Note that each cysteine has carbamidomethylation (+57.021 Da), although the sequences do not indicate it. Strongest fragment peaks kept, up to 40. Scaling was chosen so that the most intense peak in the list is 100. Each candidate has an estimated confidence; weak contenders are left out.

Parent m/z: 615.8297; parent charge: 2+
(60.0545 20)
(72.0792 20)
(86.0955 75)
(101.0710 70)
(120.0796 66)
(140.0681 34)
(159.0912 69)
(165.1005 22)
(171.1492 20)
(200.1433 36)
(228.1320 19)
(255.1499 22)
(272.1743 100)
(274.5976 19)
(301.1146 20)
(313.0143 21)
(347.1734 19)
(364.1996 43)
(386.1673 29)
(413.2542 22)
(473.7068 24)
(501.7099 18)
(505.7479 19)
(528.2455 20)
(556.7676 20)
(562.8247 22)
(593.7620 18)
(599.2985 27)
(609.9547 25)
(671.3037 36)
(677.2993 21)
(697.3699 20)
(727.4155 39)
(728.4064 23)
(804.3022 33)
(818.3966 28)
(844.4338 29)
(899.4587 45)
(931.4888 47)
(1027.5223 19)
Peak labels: none
Candidate: no reliable match
Observed mass: 1229.645 Da

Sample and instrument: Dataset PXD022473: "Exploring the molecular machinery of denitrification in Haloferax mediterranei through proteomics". Organism(s): Haloferax mediterranei ATCC 33500. Experimental condition: strain: R-4 (ATCC 33500); material: membrane fraction (detergent micelles); genotype: wild type; treatment: anaerobic with 50 mM nitrate (denitrifying); time: 6 days anaerobic incubation; medium: 20% salt water with 0.5% yeast extract; extract: Triton X-100 solubilised membrane proteins; method: reversed-phase peptide LC, positive ESI QTOF, Auto MS/MS. Enzyme used for proteolysis: trypsin. Frag. method: CID.